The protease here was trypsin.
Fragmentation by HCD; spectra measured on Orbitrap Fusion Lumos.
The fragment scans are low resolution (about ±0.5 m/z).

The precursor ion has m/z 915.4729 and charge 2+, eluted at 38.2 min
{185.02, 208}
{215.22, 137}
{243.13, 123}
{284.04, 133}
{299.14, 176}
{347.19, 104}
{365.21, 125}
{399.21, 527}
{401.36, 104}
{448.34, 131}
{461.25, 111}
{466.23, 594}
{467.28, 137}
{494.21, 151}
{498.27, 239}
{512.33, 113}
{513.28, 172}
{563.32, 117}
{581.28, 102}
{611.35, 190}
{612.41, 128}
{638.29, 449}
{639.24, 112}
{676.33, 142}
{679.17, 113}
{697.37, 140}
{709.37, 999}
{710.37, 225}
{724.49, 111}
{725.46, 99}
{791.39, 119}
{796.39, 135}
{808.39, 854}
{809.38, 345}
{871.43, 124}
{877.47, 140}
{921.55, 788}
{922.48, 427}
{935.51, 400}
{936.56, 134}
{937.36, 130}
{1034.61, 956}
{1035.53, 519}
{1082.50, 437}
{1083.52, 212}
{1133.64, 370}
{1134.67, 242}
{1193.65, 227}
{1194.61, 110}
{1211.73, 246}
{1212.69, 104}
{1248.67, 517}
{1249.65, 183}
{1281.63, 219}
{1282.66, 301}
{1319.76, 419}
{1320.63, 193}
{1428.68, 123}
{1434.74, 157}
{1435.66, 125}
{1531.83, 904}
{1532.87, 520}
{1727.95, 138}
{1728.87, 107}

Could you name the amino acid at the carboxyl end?
Arginine (R).

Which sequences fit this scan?
* LANPDADVLLVAGDGSFR: secure, 99%

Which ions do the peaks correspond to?
y4: 466.23
y5: 581.28
y6: 638.29
y7: 709.37
y8: 808.39
y9: 921.55
y9++: 461.25
y10: 1034.61
y11: 1133.64
y12: 1248.67
y13: 1319.76
y14: 1434.74
y15: 1531.83
b2: 185.02
b3: 299.14
b7: 697.37
b8: 796.39
y4-H2O: 448.34
y5-H2O: 563.32
y8-NH3: 791.39
b5-NH3: 494.21
y4 isotope: 467.28
y6 isotope: 639.24
y7 isotope: 710.37
y8 isotope: 809.38
y9 isotope: 922.48
y10 isotope: 1035.53
y11 isotope: 1134.67
y13 isotope: 1320.63
y14 isotope: 1435.66
y15 isotope: 1532.87

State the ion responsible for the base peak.
mz=709.37; ion=y7; description=the last 7 residues (AGDGSFR), charge 1+

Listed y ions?
y4, y5, y6, y7, y8, y9, y10, y11, y12, y13, y14 and y15.

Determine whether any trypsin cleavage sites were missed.
Zero missed sites.

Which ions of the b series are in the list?
b2, b3, b7 and b8.